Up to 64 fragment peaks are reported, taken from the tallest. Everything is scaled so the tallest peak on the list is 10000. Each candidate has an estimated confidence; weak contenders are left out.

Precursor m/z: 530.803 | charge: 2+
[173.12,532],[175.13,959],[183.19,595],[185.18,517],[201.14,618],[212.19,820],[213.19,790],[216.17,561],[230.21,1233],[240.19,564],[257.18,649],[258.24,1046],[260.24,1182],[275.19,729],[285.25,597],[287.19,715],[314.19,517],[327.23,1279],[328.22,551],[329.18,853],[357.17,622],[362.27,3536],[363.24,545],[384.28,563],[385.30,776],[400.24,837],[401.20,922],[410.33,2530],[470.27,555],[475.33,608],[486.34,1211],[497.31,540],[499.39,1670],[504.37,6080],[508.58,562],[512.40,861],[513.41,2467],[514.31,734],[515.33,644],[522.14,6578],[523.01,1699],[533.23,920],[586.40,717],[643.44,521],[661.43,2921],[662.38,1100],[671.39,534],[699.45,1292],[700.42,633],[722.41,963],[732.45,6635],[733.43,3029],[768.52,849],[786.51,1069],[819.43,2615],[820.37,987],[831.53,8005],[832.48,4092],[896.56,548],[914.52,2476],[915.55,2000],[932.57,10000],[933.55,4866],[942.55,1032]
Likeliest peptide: KTVAEGISQK
Confidence: almost certain, 99%
PTMs: none; Calculated mass: 1059.5924 Da; Backbone bonds with an ion: 8 of 9; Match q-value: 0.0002; Precursor neutral mass: 1059.591 Da; Order not fixed by the main ion series: E5-G6
Fragment ions:
y9 932.57
y8 831.53
y7 732.45
precursor-H2O^2+ 522.14
y9 iso1 933.55
y8 iso1 832.48
y3 362.27
y7 iso1 733.43
y6 661.43
b9 914.52
b7 699.45
b2 230.21
y6 iso1 662.38
b8 786.51
y2-NH3 258.24
b5-NH3 512.40
b3 329.18
b8-H2O 768.52
b4 400.24
b2-H2O 212.19
y2 275.19
b6 586.40
y2-H2O 257.18
b7 iso1 700.42
y4 475.33
b9-H2O 896.56
y3 iso1 363.24
y6-H2O 643.44

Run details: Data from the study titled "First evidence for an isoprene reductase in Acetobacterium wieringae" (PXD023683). Sample details: organism: enrichment culture (Acetobacterium wieringae and Comamonas sp.); material: cells; medium: H2/bicarbonate minimal medium; treatment: isoprene; time: 10 days. The sample was digested using trypsin. Note that the data were acquired on Orbitrap Fusion Lumos with HCD fragmentation. Expect fragment mass errors of up to 0.5 m/z.